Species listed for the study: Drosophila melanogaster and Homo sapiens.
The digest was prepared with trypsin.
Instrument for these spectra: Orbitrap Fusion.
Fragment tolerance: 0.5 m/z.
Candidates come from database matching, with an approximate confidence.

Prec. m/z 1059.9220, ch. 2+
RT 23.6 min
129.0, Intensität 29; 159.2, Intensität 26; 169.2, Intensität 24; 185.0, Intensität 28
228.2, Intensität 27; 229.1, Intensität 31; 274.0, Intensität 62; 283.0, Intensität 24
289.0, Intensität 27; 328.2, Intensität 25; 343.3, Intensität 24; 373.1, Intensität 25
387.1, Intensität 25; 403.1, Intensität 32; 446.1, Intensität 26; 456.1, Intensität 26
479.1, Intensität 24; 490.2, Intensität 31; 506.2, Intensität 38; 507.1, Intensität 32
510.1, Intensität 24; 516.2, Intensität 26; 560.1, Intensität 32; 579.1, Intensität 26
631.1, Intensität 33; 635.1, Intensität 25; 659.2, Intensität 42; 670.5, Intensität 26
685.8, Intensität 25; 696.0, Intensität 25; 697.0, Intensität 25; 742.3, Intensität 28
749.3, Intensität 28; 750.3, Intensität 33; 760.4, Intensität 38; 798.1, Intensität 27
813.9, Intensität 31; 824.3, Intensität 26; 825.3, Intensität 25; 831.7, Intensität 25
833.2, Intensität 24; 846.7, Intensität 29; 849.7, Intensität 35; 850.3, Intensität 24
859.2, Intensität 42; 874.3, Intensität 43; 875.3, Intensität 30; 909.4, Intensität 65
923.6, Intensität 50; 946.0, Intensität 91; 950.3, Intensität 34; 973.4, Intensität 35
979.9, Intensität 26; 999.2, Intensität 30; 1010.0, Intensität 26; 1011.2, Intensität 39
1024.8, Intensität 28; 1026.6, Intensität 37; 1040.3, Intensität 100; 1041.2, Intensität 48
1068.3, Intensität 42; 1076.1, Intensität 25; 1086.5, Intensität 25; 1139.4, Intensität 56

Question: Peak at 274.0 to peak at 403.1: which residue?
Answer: The residue mass of glutamate (E) is 129.0, which matches the gap of 129.1.

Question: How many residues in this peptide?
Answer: It has 18 residues.

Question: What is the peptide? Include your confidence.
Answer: SADEPMTTFVMC[+57.0215]NEC[+57.0215]GNR (firm, 99%)

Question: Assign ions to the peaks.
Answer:
289.0,y2
506.2,y4
635.1,y5
749.3,y6
909.4,y7
1040.3,y8
1139.4,y9
923.6,y15 2+
274.0,b3
403.1,b4
631.1,b6
833.2,b8
328.2,y3-H2O
1041.2,y8 iso1

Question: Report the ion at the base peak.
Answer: The signal at m/z 1040.3 corresponds to y8, namely the last 8 residues (MCNECGNR), charge 1+.

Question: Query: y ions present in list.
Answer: y2, y4, y5, y6, y7, y8, y9 and y15.

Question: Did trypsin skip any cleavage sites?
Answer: None were missed.

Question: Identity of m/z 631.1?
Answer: mz=631.1; ion=b6; description=the first 6 residues (SADEPM), charge 1+